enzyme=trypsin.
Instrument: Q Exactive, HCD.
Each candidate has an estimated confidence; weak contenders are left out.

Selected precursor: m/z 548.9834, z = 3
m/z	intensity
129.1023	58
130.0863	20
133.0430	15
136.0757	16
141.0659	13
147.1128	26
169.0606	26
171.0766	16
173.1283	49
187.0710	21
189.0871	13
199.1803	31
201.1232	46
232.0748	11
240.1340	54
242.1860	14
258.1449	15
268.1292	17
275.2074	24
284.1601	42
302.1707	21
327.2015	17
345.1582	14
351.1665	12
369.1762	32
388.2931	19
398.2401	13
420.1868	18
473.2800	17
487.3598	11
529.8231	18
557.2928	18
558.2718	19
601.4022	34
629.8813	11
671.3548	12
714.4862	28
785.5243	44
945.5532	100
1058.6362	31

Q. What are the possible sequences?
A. EGVTSLIC(cam)AINVLKK (0.99)

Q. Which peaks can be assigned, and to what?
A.
mz,ion
129.10,y1-H2O+
130.09,y1-NH3+
133.04,immonium C(cam)
147.11,y1+
169.06,b2-H2O+
171.08,internal TS-H2O
173.13,internal VT-CO
187.07,b2+
189.09,internal TS
201.12,internal VT
232.07,internal C(cam)A
242.19,internal LK
258.14,a3+
268.13,b3-H2O+
275.21,y2+
284.16,internal TSL-H2O
302.17,internal TSL
327.20,internal INV
345.16,internal IC(cam)A
369.18,b4-H2O+
388.29,y3+
398.24,internal AINV
473.28,y8++
487.36,y4+
529.82,y9++
601.40,y5+
629.88,y11++
714.49,y6+
785.52,y7+
945.55,y8+
1058.64,y9+

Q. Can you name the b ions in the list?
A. b2.

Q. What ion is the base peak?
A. The ion y8+ gives the peak at m/z 945.5532; it corresponds to the last 8 residues (CAINVLKK), charge 1+.

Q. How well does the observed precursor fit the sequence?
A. The mass error is +0.2 ppm, as the calculated m/z is 548.9833.